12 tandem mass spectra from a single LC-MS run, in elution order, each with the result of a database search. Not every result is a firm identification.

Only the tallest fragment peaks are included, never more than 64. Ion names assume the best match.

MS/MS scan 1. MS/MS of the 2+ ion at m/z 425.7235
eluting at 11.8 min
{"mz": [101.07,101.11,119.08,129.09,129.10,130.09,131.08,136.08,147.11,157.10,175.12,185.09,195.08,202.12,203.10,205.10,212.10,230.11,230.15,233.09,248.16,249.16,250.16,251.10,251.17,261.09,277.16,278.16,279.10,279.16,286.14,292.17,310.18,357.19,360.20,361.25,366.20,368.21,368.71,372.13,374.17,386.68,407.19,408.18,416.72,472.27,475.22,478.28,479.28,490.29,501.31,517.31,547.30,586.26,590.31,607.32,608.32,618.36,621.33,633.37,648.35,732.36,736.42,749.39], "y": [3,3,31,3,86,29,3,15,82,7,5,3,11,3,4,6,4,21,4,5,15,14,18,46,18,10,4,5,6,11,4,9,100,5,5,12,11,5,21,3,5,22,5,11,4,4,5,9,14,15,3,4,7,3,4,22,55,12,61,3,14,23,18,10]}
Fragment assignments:
m/z 101.07: imm. Q
m/z 101.11: imm. K
m/z 129.10: y1-H2O
m/z 130.09: y1-NH3
m/z 147.11: y1
m/z 202.12: a2
m/z 212.10: b2-H2O
m/z 230.11: b2
m/z 230.15: y2-H2O
m/z 248.16: y2
m/z 361.25: y3
m/z 366.20: y6-H2O++
m/z 374.17: int MEL
m/z 472.27: y4-H2O
m/z 475.22: int MELT
m/z 490.29: y4
m/z 586.26: b5-NH3
m/z 621.33: y5
m/z 732.36: y6-NH3
m/z 749.39: y6
Sequence: TQMELTK (secure)

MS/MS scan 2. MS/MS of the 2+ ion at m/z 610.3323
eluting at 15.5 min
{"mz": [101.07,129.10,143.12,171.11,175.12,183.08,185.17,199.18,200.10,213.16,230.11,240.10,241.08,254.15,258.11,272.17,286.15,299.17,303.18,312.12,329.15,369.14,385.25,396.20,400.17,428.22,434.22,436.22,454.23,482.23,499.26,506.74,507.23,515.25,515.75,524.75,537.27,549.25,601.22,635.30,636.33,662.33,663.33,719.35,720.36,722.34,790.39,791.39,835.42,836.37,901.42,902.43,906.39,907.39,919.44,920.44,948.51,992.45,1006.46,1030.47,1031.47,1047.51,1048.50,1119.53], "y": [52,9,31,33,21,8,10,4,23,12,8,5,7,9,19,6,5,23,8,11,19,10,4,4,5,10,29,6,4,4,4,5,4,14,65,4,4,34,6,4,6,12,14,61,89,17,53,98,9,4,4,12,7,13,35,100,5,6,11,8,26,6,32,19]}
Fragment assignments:
m/z 129.10: y1-H2O
m/z 254.15: b3-H2O
m/z 385.25: b4
m/z 635.30: y7
m/z 722.34: y8
m/z 835.42: y9
m/z 948.51: y10
Sequence: ATVLISGESGTGK (probable)
Probably co-isolated: VAQEAGLDMQR [z=2] - b2 171.11, y1 175.12, b3 299.17, y2 303.18, b4 428.22, y3 434.22, b5 499.26, y4 549.25, y5 662.33, y6 719.35, y7 790.39, y8 919.44

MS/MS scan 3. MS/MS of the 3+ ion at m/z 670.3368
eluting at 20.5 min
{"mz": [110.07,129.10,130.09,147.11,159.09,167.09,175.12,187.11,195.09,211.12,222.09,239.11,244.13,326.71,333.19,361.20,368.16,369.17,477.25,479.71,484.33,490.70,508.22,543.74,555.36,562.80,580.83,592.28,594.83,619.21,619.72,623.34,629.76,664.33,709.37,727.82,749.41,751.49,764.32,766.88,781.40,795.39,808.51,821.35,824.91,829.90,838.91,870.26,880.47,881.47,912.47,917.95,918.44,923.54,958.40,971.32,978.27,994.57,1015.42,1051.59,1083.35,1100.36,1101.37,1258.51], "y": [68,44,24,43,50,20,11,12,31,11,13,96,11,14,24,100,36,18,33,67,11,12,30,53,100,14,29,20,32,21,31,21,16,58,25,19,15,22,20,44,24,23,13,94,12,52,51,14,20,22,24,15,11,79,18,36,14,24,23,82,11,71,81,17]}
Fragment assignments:
m/z 110.07: imm. H
m/z 129.10: y1-H2O
m/z 130.09: y1-NH3
m/z 147.11: y1
m/z 159.09: imm. W
m/z 167.09: int GH-CO
m/z 195.09: int GH
m/z 326.71: b6++
m/z 333.19: y2
m/z 477.25: y4
m/z 479.71: y9++
m/z 484.33: b4
m/z 508.22: y10++
m/z 543.74: y11++
m/z 555.36: b5
m/z 592.28: y5
m/z 594.83: b12++
m/z 623.34: b13++
m/z 629.76: y13++
m/z 664.33: precursor-H2O+++
m/z 709.37: b15++
m/z 727.82: y15++
m/z 751.49: b7
m/z 764.32: y7
m/z 766.88: b16++
m/z 795.39: b17++
m/z 808.51: b8
m/z 821.35: y8
m/z 829.90: b18-H2O++
m/z 838.91: b18++
m/z 918.44: y19-NH3++
m/z 923.54: b9
m/z 958.40: y9
m/z 994.57: b10
m/z 1015.42: y10
m/z 1051.59: b11
m/z 1258.51: y13
Sequence: RITLAPVGDAGHGGDDGSWK (secure)

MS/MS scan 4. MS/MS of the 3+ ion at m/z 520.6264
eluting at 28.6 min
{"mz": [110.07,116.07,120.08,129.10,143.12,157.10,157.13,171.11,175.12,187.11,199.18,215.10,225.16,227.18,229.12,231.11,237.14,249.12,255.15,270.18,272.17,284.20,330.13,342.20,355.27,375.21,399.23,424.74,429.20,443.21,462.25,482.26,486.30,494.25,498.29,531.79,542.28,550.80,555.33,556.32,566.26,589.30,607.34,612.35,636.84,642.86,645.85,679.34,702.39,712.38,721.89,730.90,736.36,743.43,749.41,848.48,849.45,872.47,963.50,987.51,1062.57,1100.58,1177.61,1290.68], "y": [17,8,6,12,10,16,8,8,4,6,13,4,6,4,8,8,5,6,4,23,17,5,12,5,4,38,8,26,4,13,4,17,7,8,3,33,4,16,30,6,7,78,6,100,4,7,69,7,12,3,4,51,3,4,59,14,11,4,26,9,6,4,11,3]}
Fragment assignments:
m/z 110.07: imm. H
m/z 129.10: a2
m/z 143.12: int GL-CO
m/z 157.10: b2
m/z 171.11: int GL
m/z 175.12: y1
m/z 187.11: int SV
m/z 199.18: int LL-CO
m/z 215.10: int DV
m/z 227.18: int LL
m/z 229.12: int LD
m/z 237.14: int VH
m/z 255.15: y2-NH3
m/z 270.18: b3
m/z 272.17: y2
m/z 284.20: int GLL
m/z 330.13: int DVD
m/z 342.20: int LLD
m/z 375.21: y7++
m/z 399.23: int GLLD
m/z 424.74: y8++
m/z 429.20: int DVDV
m/z 443.21: int LDVD
m/z 482.26: y9++
m/z 498.29: b5
m/z 531.79: y10++
m/z 555.33: y5
m/z 589.30: y11++
m/z 612.35: y6
m/z 636.84: y12-H2O++
m/z 645.85: y12++
m/z 702.39: y13++
m/z 712.38: b7
m/z 721.89: y14-H2O++
m/z 730.90: y14++
m/z 749.41: y7
m/z 848.48: y8
m/z 963.50: y9
m/z 1062.57: y10
m/z 1177.61: y11
m/z 1290.68: y12
Sequence: VGLLDVDVHGPSVPR (secure)

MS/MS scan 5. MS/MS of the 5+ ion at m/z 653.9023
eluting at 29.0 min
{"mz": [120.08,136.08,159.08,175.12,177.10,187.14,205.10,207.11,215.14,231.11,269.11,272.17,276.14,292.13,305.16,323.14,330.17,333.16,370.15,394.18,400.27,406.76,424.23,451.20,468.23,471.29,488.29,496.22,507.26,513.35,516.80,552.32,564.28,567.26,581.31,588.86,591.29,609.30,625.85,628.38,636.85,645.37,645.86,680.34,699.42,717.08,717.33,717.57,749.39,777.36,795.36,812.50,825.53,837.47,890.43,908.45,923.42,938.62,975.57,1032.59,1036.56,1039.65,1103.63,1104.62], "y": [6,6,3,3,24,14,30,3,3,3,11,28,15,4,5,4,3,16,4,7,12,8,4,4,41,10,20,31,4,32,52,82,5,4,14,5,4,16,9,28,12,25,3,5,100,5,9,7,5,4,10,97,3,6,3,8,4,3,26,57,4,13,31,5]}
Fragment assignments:
m/z 120.08: imm. F
m/z 175.12: y1
m/z 187.14: a2
m/z 215.14: b2
m/z 330.17: b3
m/z 777.36: y6
m/z 923.42: y24+++
Sequence: TLDAPTDEFVGLKGGEDEPHEHNPMMGWR (uncertain)
Probably co-isolated: GFAGYIADLKPR [z=2] - b2 205.10, y2 272.17, b3 276.14, b4 333.16, y3 400.27, b5 496.22, y4 513.35, b6 609.30, y5 628.38, b7 680.34, y6 699.42, y7 812.50, b9 908.45, y8 975.57, y9 1032.59, b10 1036.56, y10 1103.63

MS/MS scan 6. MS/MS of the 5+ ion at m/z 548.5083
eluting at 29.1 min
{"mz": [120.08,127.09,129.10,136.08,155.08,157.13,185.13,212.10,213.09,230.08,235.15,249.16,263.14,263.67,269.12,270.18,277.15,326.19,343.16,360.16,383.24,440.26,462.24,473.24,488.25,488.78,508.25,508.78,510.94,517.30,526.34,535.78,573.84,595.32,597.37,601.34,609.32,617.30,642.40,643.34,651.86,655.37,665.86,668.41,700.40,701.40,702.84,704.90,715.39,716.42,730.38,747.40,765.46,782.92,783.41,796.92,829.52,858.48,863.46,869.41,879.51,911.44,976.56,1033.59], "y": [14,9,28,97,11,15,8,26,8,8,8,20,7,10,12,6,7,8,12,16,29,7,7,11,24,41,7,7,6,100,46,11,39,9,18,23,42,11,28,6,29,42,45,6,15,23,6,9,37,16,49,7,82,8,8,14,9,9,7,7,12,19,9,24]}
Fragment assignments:
m/z 120.08: imm. F
m/z 127.09: int GP-CO
m/z 129.10: y1-H2O
m/z 136.08: imm. Y
m/z 155.08: int GP
m/z 212.10: int PN
m/z 213.09: int PD
m/z 235.15: int VY-CO
m/z 249.16: int YI-CO
m/z 263.14: int VY
m/z 263.67: y5++
m/z 269.12: int GPN
m/z 277.15: int YI
m/z 326.19: y10+++
m/z 360.16: int MVE
m/z 383.24: y8++
m/z 440.26: y9++
m/z 473.24: int PDFI
m/z 488.25: b4
m/z 488.78: y10++
m/z 508.78: y11-NH3++
m/z 517.30: y11++
m/z 526.34: y5
m/z 535.78: b9++
m/z 573.84: y12++
m/z 597.37: y6
m/z 609.32: b10++
m/z 617.30: b5
m/z 655.37: y13++
m/z 665.86: b11++
m/z 668.41: y7
m/z 704.90: y14++
m/z 715.39: b12++
m/z 730.38: b6
m/z 765.46: y8
m/z 796.92: b13++
m/z 858.48: b7
m/z 879.51: y9
m/z 976.56: y10
m/z 1033.59: y11
Sequence: KMVEEIKPDFIVYIGPNPAAPGPKK (secure)

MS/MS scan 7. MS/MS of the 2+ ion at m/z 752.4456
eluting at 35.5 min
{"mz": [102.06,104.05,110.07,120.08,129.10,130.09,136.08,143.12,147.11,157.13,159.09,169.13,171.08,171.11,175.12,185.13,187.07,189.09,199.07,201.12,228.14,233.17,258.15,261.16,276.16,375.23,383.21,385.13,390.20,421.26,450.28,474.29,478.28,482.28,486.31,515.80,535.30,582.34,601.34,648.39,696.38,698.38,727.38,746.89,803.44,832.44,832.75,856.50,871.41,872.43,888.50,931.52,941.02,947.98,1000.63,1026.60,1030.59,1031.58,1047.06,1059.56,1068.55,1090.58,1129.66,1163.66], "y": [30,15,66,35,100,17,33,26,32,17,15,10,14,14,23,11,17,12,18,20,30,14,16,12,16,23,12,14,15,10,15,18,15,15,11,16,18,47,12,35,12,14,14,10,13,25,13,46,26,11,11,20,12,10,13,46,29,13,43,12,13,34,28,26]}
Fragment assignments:
m/z 102.06: imm. E
m/z 110.07: imm. H
m/z 129.10: y1-H2O
m/z 130.09: y1-NH3
m/z 143.12: int GL-CO
m/z 147.11: y1
m/z 159.09: imm. W
m/z 171.11: int GL
m/z 228.14: b2
m/z 258.15: y2-H2O
m/z 276.16: y2
m/z 375.23: y3
m/z 383.21: int PWV
m/z 421.26: int LHGL
m/z 450.28: a4
m/z 474.29: y4
m/z 478.28: b4
m/z 482.28: int PWVV
m/z 515.80: b9++
m/z 535.30: b5
m/z 582.34: y10++
m/z 648.39: b6
m/z 856.50: y7
m/z 931.52: b8
m/z 1026.60: y9
m/z 1030.59: b9
m/z 1129.66: b10
m/z 1163.66: y10
Sequence: LNLHGLPWVVVEK (secure)

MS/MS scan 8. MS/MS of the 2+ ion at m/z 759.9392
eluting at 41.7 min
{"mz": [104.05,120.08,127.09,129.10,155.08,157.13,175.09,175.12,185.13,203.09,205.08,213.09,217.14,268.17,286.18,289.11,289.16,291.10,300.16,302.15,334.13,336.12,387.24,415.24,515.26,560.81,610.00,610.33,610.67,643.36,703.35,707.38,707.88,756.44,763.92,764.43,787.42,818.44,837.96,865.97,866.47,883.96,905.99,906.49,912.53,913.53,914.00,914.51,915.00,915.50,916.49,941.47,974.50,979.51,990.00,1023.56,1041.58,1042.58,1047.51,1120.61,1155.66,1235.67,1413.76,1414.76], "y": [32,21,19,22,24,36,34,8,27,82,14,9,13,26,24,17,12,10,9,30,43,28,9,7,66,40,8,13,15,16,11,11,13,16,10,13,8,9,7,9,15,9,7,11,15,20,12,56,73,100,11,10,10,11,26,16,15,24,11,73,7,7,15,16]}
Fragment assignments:
m/z 120.08: imm. F
m/z 129.10: y1-H2O
m/z 157.13: a2
m/z 185.13: b2
m/z 268.17: b3-H2O
m/z 286.18: b3
m/z 560.81: y10++
m/z 756.44: b7
m/z 1023.56: y9
m/z 1120.61: y10
Sequence: LATLPPYLFAGIDK (probable)
Probably co-isolated: AMMIPGFLGSNIEGVLKPENR [z=3] - y1 175.12, b2 203.09, y2 289.16, b3 334.13, y4 515.26, y5 643.36, y8 912.53, y9 1041.58

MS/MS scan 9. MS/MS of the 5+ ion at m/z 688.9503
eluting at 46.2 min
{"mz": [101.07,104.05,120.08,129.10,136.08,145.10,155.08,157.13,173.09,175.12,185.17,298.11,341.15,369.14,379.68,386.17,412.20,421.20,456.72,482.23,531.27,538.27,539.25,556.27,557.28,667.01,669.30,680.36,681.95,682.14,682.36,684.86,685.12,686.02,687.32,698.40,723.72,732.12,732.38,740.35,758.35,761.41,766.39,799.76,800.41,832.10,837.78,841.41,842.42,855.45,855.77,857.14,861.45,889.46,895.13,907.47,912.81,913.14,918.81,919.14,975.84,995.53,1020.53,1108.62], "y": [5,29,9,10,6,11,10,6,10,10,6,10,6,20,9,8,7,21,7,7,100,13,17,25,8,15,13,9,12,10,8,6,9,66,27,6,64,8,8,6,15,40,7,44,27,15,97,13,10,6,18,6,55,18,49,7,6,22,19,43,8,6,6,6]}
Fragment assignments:
m/z 101.07: a1
m/z 104.05: imm. M
m/z 136.08: imm. Y
m/z 145.10: int AT-CO
m/z 155.08: int GP
m/z 173.09: int AT
m/z 175.12: y1
m/z 298.11: b3-NH3
m/z 369.14: b4-NH3
m/z 386.17: b4
m/z 482.23: b5-NH3
m/z 531.27: y8++
m/z 538.27: b6-H2O
m/z 539.25: b6-NH3
m/z 556.27: b6
m/z 667.01: y16+++
m/z 669.30: b7-H2O
m/z 686.02: y17+++
m/z 687.32: b7
m/z 723.72: y18+++
m/z 740.35: b8-H2O
m/z 758.35: b8
m/z 761.41: y19+++
m/z 766.39: y12++
m/z 799.76: y20+++
m/z 837.78: y21+++
m/z 841.41: b9-H2O
m/z 861.45: y22+++
m/z 889.46: b18-NH3++
m/z 895.13: y23+++
m/z 918.81: y24+++
m/z 919.14: y24+++ isotope
Sequence: QADALGMATANDLIGPVRDILEDHGIRYMER (probable)

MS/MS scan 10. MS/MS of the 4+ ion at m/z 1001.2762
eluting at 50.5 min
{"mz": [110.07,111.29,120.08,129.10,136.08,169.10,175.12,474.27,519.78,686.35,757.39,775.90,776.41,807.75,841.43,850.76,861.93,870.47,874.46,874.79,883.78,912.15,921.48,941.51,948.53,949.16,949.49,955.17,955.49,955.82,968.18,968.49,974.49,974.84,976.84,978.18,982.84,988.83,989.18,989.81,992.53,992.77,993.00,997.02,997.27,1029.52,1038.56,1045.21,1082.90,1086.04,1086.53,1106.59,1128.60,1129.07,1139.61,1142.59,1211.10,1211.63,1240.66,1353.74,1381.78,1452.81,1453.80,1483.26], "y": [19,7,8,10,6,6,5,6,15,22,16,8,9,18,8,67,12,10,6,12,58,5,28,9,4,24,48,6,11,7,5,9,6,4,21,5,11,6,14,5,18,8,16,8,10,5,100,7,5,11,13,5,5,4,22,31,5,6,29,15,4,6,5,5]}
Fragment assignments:
m/z 110.07: imm. H
m/z 120.08: imm. F
m/z 169.10: int PA
m/z 175.12: y1
m/z 474.27: y4
m/z 519.78: y10++
m/z 686.35: y6
m/z 757.39: y7
m/z 775.90: b13++
m/z 776.41: b13++ isotope
m/z 807.75: b21+++
m/z 850.76: b22+++
m/z 861.93: b15++
m/z 870.47: y8
m/z 883.78: b23+++
m/z 921.48: b24+++
m/z 941.51: y9
m/z 948.53: b8
m/z 988.83: b26+++
m/z 997.02: precursor-NH3++++
m/z 997.27: precursor-NH3++++ isotope
m/z 1038.56: y10
m/z 1086.04: b19++
m/z 1139.61: y11
m/z 1142.59: b20++
m/z 1211.10: b21++
m/z 1240.66: y12
m/z 1353.74: y13
m/z 1452.81: y14
Sequence: TFTLSLREPSRFDGDMFGLLHEVLTTPALAPDEVAR (probable)

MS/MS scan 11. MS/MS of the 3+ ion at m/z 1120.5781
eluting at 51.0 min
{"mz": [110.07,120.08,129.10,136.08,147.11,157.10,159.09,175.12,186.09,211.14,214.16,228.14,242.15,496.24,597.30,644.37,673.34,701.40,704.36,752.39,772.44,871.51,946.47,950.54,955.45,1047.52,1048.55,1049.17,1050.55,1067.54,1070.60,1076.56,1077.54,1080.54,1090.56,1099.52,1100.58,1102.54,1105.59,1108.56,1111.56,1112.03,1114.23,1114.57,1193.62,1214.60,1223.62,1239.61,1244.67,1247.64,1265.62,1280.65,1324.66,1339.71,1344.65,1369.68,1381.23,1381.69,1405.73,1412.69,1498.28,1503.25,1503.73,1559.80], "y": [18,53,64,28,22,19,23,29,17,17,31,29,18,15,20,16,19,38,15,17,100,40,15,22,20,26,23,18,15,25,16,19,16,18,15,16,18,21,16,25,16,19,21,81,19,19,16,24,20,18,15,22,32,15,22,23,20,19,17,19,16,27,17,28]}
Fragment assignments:
m/z 120.08: imm. F
m/z 129.10: y1-H2O
m/z 147.11: y1
m/z 214.16: a2
m/z 228.14: int GIG
m/z 242.15: b2
m/z 597.30: y12++
m/z 752.39: b7-NH3
m/z 950.54: y9
m/z 1048.55: y10-NH3
m/z 1108.56: b11-NH3
m/z 1114.57: precursor-H2O+++
m/z 1193.62: y12
m/z 1239.61: y23++
m/z 1280.65: y13
m/z 1324.66: y25++
m/z 1503.25: y28++
m/z 1559.80: y29++
Sequence: QILDELGIGGERLEMFFMSGADAGKFTEAVK (probable)

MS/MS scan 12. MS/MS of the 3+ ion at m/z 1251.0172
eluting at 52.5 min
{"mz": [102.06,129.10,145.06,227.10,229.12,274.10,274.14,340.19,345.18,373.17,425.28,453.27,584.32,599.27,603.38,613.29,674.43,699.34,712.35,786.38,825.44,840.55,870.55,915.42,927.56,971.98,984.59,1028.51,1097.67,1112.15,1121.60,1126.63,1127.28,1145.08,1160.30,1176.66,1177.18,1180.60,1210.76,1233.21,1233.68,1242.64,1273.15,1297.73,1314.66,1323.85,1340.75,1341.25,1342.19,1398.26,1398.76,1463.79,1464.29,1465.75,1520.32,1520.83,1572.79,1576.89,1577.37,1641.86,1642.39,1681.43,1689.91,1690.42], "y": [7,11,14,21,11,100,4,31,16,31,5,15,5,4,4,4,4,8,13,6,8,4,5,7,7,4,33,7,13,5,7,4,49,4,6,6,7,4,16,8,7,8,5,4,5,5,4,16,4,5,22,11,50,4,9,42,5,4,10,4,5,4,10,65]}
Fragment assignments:
m/z 102.06: imm. E
m/z 129.10: y1-H2O
m/z 145.06: b2
m/z 274.10: b3
m/z 340.19: int PEI
m/z 345.18: a4
m/z 373.17: b4
m/z 453.27: int PEII
m/z 599.27: b6
m/z 603.38: y5
m/z 674.43: y6
m/z 699.34: int PEIIMD
m/z 712.35: b7
m/z 825.44: b8
m/z 870.55: y8
m/z 927.56: y9
m/z 984.59: y10
m/z 1097.67: y11
m/z 1210.76: y12
m/z 1323.85: y13
m/z 1340.75: y25++
m/z 1398.26: y26++
m/z 1463.79: y27++
m/z 1520.32: y28++
m/z 1689.91: y31++
Sequence: SGEVPEIIMDSEIELDEADKNLILIGGPVANKLTK (uncertain) or SGEVPEILMDSEIELDEADKNLILIGGPVANKLTK (uncertain)

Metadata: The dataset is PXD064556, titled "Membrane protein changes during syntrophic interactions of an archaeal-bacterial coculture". Organisms in this study: Nitratidesulfovibrio vulgaris str. Hildenborough and Methanococcus maripaludis S2. Sample details: material: whole cells; medium: CCMA medium, anaerobic, 37 °C; time: stationary phase. The enzyme used for digestion was trypsin. Peptides were fragmented with HCD and the spectra were recorded on Orbitrap Exploris 480.